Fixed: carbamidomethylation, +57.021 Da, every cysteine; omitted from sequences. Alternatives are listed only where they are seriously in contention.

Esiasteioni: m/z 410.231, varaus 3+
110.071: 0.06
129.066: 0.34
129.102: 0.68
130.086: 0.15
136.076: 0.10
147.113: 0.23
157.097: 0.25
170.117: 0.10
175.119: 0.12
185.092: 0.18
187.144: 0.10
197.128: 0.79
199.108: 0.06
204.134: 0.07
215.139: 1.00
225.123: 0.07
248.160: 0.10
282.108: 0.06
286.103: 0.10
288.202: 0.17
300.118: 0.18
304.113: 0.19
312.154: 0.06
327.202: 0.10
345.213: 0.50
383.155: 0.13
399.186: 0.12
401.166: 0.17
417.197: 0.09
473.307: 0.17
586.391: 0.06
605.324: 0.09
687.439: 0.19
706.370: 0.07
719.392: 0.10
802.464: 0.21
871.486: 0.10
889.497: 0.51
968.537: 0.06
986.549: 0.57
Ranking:
  EIPSDTIKPTK, near certain
Modified residues: none
Formula: C54H93N13O19
Share of listed intensity explained: 71%
Cleavages seen: 9 of 10
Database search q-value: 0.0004
Termini: one end was not made by the enzyme
Matched peaks: 129.102 -> y1-H2O | 130.086 -> y1-NH3 | 147.113 -> y1 | 157.097 -> internal PS-CO | 185.092 -> internal PS | 199.108 -> internal PT | 215.139 -> a2 | 225.123 -> b2-H2O | 248.160 -> y2 | 282.108 -> internal PSD-H2O | 286.103 -> internal SDT-H2O | 300.118 -> internal PSD | 304.113 -> internal SDT | 327.202 -> y3-H2O | 345.213 -> y3 | 401.166 -> internal PSDT | 417.197 -> internal SDTI | 473.307 -> y4 | 586.391 -> y5 | 687.439 -> y6 | 802.464 -> y7 | 871.486 -> y8-H2O | 889.497 -> y8 | 968.537 -> y9-H2O | 986.549 -> y9

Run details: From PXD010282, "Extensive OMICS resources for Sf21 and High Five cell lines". Species listed for the study: Spodoptera frugiperda and Trichoplusia ni. Recorded for this sample: strain: Sf21; material: cells; extract: tryptic peptides, high pH reversed-phase prefractionated; method: MaxQuant Andromeda peak list, HCD FTMS. The proteins had been digested by trypsin. Fragments with a clear isotope pattern were recalculated as singly charged ions.